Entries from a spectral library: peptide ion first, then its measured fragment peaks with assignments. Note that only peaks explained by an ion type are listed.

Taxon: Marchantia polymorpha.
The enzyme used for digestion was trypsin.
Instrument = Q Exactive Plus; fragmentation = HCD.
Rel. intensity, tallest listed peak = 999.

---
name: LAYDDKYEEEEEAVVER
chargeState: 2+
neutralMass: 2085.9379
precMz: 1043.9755
ms2:
  136.076: 268  # Imm-Y
  157.133: 68  # a2
  175.119: 576  # y1
  185.129: 209  # b2
  244.129: 80  # int. DK
  304.164: 149  # y2
  350.137: 76  # int. AYD
  394.126: 194  # int. YDD
  403.229: 321  # y3
  463.220: 131  # b4
  465.164: 92  # int. AYDD
  502.299: 82  # y4
  573.339: 178  # y5
  578.250: 197  # b5
  702.379: 130  # y6
  706.339: 126  # b6
  755.363: 266  # y12²⁺
  812.877: 275  # y13²⁺
  831.425: 207  # y7
  851.396: 102  # b7-H2O
  869.403: 210  # b7
  870.398: 275  # y14²⁺
  942.915: 109  # y15-H2O²⁺
  951.914: 452  # y15²⁺
  960.470: 289  # y8
  987.442: 152  # y16²⁺
  998.444: 169  # b8
  1034.978: 328  # precursor-H2O²⁺
  1089.501: 371  # y9
  1127.502: 153  # b9
  1218.544: 647  # y10
  1381.615: 999  # y11
  1509.703: 159  # y12
  1624.709: 146  # y13
  1739.771: 108  # y14
Conf.: high